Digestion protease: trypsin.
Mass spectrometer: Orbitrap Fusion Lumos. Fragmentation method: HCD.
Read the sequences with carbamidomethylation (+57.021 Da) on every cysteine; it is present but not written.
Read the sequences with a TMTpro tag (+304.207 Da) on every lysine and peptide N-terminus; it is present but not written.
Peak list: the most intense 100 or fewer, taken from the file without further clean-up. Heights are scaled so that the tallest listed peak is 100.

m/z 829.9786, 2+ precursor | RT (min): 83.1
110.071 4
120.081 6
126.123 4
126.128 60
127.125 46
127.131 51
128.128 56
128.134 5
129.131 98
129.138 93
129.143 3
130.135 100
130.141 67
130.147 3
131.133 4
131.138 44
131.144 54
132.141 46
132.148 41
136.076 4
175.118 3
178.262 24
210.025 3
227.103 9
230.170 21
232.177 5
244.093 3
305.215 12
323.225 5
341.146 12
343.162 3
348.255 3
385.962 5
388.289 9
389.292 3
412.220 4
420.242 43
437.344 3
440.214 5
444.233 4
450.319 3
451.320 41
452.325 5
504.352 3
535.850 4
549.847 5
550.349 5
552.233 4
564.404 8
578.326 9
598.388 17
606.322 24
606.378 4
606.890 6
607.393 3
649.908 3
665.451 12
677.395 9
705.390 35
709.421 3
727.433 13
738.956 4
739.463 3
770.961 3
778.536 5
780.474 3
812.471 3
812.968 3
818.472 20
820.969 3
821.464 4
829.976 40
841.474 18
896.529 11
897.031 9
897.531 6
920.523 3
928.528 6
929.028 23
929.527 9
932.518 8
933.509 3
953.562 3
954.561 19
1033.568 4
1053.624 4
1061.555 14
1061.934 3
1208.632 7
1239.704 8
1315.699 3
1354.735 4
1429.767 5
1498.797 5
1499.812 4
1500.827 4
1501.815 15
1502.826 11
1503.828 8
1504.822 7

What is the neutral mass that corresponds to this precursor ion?
1657.943 Da, obtained as 2 × (m/z − 1.00728).

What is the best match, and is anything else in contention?
DWVLNEFK, probability 0.99

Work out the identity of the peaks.
y1 = 451.32; y2 = 598.39; y3 = 727.43; y4 = 841.47; y5 = 954.56; y6 = 1053.62; y7 = 1239.70; b1 = 420.24; b2 = 606.32; b3 = 705.39; b4 = 818.47; b5 = 932.52; b6 = 1061.56; b7 = 1208.63; y3-H2O = 709.42; a2 = 578.33; a3 = 677.40; a6 = 1033.57; precursor-H2O++ = 820.97; precursor-NH3++ = 821.46; precursor++ = 829.98; int. NE = 244.09; immonium F = 120.08; tag ion = 305.22; reporter ion = 126.12; reporter ion = 126.13; reporter ion = 127.13; reporter ion = 127.13; reporter ion = 128.13; reporter ion = 128.13; reporter ion = 129.13; reporter ion = 129.14; reporter ion = 129.14; reporter ion = 130.14; reporter ion = 130.14; reporter ion = 130.15; reporter ion = 131.13; reporter ion = 131.14; reporter ion = 131.14; reporter ion = 132.14; reporter ion = 132.15; y1 iso1 = 452.33

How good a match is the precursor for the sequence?
We calculate m/z 829.9735, so the error is +6.1 ppm.

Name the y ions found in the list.
y1, y2, y3, y4, y5, y6 and y7.